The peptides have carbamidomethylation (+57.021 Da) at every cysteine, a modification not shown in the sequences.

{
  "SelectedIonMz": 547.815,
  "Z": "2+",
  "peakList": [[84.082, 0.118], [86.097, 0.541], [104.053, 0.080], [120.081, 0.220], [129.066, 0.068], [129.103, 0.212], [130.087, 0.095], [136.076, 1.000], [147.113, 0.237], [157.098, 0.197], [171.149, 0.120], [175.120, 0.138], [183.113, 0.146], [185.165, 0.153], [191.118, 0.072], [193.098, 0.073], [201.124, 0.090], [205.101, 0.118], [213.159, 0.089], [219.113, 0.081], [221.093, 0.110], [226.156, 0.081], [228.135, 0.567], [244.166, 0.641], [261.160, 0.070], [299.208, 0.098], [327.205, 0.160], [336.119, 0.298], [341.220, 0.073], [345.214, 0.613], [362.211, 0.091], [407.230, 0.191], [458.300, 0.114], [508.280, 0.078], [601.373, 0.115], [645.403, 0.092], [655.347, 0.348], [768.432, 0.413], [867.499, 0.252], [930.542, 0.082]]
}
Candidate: AGVVLFTYPK [secure]
Explained intensity: 71% | Backbone bonds with an ion: 8 of 9 | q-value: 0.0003 | From protein: thioredoxin-dependent peroxiredoxin (SMACR_05546, A0A8S8ZXN1) | Location: 118-127 | Protein's organism: Sordaria macrospora | Observed mass: 1093.615 Da
Fragment ions: y1 (147.113); y2 (244.166); y3 (407.230); y4 (508.280); y5 (655.347); y6 (768.432); y7 (867.499); b2 (129.066); b3 (228.135); b4 (327.205); y1-18 (129.103); y1-17 (130.087); y2-18 (226.156); a4 (299.208); GV internal (157.098); VL-28 internal (185.165); VL internal (213.159); LF internal (261.160); LFT internal (362.211); imm. K-17 (84.082); imm. L/I (86.097); imm. F (120.081); imm. Y (136.076)

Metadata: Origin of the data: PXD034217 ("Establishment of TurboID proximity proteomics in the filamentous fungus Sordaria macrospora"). The sample material stems from Sordaria macrospora. Conditions of this sample: material: mycelium; medium: Sordaria Westergaard's medium with 50 nM biotin and 40 mg/L arginine; time: 4 days growth; treatment: biotin boost 10 µM, 30 min; extract: biotin affinity purification (Strep-Tactin). Digestion: trypsin. Tandem mass spectra were obtained on Q Exactive HF. Charge deconvolution was applied to those fragments whose charge was readable.